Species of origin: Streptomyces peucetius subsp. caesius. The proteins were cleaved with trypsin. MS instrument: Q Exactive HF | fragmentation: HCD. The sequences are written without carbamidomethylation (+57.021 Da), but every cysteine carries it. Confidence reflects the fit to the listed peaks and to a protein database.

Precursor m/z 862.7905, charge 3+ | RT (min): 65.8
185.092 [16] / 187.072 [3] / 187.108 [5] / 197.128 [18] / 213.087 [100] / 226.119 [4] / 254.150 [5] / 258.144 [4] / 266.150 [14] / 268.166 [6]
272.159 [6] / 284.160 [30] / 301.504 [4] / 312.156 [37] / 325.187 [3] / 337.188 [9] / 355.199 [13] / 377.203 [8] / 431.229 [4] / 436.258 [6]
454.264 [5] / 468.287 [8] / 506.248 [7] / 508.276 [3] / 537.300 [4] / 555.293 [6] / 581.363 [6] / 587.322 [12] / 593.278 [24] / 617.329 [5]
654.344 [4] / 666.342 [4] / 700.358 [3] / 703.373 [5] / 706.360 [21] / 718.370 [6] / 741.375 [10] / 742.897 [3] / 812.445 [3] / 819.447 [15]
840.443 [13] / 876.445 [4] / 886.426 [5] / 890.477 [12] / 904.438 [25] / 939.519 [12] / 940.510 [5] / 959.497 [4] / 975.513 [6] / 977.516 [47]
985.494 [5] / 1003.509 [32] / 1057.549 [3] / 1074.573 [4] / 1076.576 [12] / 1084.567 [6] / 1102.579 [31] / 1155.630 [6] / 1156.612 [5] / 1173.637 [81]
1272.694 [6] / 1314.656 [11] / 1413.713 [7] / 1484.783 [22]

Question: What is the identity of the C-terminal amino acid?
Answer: Lysine [K].

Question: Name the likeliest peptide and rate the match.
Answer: YPGLSVTGEVVPDVPVSALLSETEK (prob. 99%)

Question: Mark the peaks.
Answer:
PD-CO internal: 185.092
GE internal: 187.072
SV internal: 187.108
VP internal: 197.128
PD internal: 213.087
SAL-H2O internal: 254.150
y2-H2O: 258.144
PVS-H2O internal: 266.150
PGL internal: 268.166
SAL internal: 272.159
PVS internal: 284.160
VPD internal: 312.156
PGLS internal: 355.199
y3: 377.203
b4: 431.229
PGLSV internal: 454.264
y4: 506.248
PDVPV internal: 508.276
PVSALL internal: 581.363
y11++: 587.322
y5: 593.278
b6: 617.329
y6: 706.360
b7: 718.370
y14++: 742.897
y7: 819.447
a9: 876.445
b9-H2O: 886.426
y8: 890.477
b9: 904.438
y9-H2O: 959.497
a10: 975.513
y9: 977.516
b10-H2O: 985.494
b10: 1003.509
y10: 1076.576
b11-H2O: 1084.567
b11: 1102.579
y11-H2O: 1155.630
y11-NH3: 1156.612
y11: 1173.637
y12: 1272.694
b13: 1314.656
y14: 1484.783

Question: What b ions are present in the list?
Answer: b4, b6, b7, b9, b10, b11 and b13.

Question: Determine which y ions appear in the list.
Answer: y3, y4, y5, y6, y7, y8, y9, y10, y11, y12 and y14.

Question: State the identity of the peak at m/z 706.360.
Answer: Peak at m/z 706.360, assigned y6: the last 6 residues (LSETEK), charge 1+.